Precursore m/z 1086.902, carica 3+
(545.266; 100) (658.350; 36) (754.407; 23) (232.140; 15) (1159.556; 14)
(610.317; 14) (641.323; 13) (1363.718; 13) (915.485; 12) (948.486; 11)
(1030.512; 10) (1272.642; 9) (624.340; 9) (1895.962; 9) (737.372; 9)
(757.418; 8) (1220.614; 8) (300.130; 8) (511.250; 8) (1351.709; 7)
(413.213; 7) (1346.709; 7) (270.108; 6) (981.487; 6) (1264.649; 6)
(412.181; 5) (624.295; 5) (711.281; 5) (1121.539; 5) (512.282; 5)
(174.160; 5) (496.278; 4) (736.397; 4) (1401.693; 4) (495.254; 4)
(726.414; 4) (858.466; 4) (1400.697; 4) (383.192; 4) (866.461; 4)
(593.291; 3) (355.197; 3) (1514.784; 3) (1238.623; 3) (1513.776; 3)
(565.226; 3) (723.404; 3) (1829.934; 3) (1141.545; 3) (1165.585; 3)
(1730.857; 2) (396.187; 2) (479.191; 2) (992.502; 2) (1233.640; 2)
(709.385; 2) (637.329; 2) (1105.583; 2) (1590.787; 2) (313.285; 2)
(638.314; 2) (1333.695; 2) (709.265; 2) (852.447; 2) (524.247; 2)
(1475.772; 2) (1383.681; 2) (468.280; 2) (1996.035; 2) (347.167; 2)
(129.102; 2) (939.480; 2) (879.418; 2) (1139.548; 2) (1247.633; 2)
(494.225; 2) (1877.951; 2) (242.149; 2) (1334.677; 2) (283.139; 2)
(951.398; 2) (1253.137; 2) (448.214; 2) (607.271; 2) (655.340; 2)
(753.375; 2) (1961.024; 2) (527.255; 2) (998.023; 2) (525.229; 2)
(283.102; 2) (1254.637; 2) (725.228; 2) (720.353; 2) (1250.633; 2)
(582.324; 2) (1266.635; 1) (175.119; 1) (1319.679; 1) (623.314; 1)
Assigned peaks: y1+ +R = 175.119, y2+ +G = 232.140, y3+ +D = 347.167, y4+ +T = 448.214, y5+ +P = 545.266, y6+ +I = 658.350, y7+ +V = 757.418, y8+ +T = 858.466, y9+ +G = 915.485, y10+ +D = 1030.512, y11+ +E = 1159.556, y12+ +L = 1272.642, y13+ +Q = 1400.697, y14+ +L = 1513.776, y18+ = 1895.962, y18++ = 948.486, y19++ +V = 998.023, y24++ = 1253.137, b3+ +NGQ = 300.130, b4+ +L = 413.213, b5+ +V = 512.282, b6+ +E = 641.323, b7+ +I = 754.407, b11+ = 1165.585, b12+ +V = 1264.649, b13+ +V = 1363.718, y5-H2O+ = 527.255, y11-H2O+ = 1141.545, y12-H2O+ = 1254.637, y13-NH3+ = 1383.681, y18-H2O+ = 1877.951, y18-H2O++ = 939.480, b3-NH3+ = 283.102, b4-NH3+ = 396.187, b5-NH3+ = 495.254, b6-H2O+ = 623.314, b6-NH3+ = 624.295, b7-H2O+ = 736.397, b12-NH3+ = 1247.633, a7+ = 726.414, internal QL = 242.149, internal PGD = 270.108, internal PAN = 283.139, internal PGDI = 383.192, internal PANE = 412.181, internal PGDIL = 496.278, internal PANEV = 511.250, internal PANEVV = 610.317, y13+ M+1 = 1401.693, y14+ M+1 = 1514.784
Proposed sequence: NGQLVEIPANEVVPGDILQLEDGTVIPTDGR 99%
Formula: C141H232N38O50
Theoretical neutral mass: 3257.6780 Da
Matched intensity: 74%
Cleavages seen: 22 of 30

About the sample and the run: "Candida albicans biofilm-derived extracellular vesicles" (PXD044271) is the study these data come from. Sampled organism(s): Candida albicans. Conditions of this sample: strain: SC5314; material: biofilm-derived extracellular vesicles; medium: RPMI 1640 with HEPES; time: 48 h biofilm growth. The digest was prepared with trypsin. Tandem mass spectra were obtained on Q Exactive HF.